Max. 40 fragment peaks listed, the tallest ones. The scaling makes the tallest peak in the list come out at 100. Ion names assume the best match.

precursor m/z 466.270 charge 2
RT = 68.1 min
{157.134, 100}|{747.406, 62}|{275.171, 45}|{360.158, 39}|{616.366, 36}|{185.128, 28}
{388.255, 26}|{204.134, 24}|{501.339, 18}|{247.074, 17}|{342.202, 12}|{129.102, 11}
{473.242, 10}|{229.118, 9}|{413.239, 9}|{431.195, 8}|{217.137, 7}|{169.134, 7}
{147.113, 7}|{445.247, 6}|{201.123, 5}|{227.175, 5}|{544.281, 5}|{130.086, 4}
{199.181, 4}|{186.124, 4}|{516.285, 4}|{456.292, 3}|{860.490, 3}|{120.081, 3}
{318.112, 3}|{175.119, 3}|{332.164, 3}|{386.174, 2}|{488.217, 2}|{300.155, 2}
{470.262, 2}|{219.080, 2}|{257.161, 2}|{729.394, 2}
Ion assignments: [(129.102, "y1-H2O"), (130.086, "y1-NH3"), (147.113, "y1"), (157.134, "a2"), (185.128, "b2"), (186.124, "y2-H2O"), (199.181, "int(LL-CO)"), (201.123, "int(DL-CO)"), (204.134, "y2"), (219.080, "int(MD-CO)"), (227.175, "int(LL)"), (229.118, "int(DL)"), (247.074, "int(MD)"), (257.161, "y3-H2O"), (275.171, "y3"), (342.202, "int(DLL)"), (360.158, "int(LMD)"), (388.255, "y4"), (413.239, "int(DLLA)"), (431.195, "b4"), (473.242, "int(LMDL)"), (501.339, "y5"), (516.285, "a5"), (544.281, "b5"), (616.366, "y6"), (729.394, "y7-H2O"), (747.406, "y7"), (860.490, "y8")]
Best match: ALMDLLAGK
Confidence: 99%
Explained intensity: 92%; Protein: NLR family CARD domain-containing protein 3 (NLRC3, Q7RTR2)

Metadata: organism=Homo sapiens. Conditions of this sample: clinical group: histologically normal; time: adult; material: CD8+ T cells; extract: basic reversed-phase peptide fractionation; method: basic reversed-phase fractionation, LTQ Orbitrap Elite; fraction: 05. The protease used was trypsin. How were the ions fragmented? By HCD.